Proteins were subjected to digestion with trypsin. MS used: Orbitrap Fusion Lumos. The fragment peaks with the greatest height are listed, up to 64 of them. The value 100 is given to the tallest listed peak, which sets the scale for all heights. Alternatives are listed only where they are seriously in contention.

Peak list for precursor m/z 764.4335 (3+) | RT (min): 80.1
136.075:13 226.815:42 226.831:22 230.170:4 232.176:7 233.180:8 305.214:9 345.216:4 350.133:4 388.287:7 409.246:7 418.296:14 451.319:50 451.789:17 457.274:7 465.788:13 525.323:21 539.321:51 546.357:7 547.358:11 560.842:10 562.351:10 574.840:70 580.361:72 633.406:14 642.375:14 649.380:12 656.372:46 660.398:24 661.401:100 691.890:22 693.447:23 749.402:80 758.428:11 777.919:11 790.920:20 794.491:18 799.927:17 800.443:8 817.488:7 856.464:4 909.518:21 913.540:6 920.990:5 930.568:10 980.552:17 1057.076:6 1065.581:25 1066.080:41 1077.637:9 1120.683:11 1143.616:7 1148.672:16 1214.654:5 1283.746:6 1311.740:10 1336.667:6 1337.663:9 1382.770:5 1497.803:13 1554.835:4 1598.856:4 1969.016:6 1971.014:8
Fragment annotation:
b10++: 749.40
y2: 580.36
b7++: 574.84
b6++: 539.32
y1: 451.32
b8++: 656.37
y3: 693.45
b9++: 691.89
y5: 909.52
b11-H2O++: 790.92
y4: 794.49
b11++: 799.93
y6: 980.55
b7: 1148.67
b10: 1497.80
immonium Y: 136.08
b5++: 465.79
precursor-H2O+++: 758.43
a7: 1120.68
b8: 1311.74
y2-H2O: 562.35
b5: 930.57
cleaved tag: 305.21
b6: 1077.64
b4: 817.49
y7: 1143.62
b5-NH3++: 457.27
b4++: 409.25
b5-NH3: 913.54
a8: 1283.75
y8: 1214.65
b9: 1382.77
b13++: 920.99
b3++: 345.22
b11: 1598.86
b12++: 856.46
int YAD: 350.13
Candidates: {"[+304.2071]-RVEQLFAYADTIEK[+304.2071]": "99%"}
Molecular formula: C92[13C]14H169N21[15N]4O30 | Precursor error: -1.4 ppm | Matched intensity: 61% | Precursor neutral mass: 2290.279 Da | Stretches of unproven order: R1-E3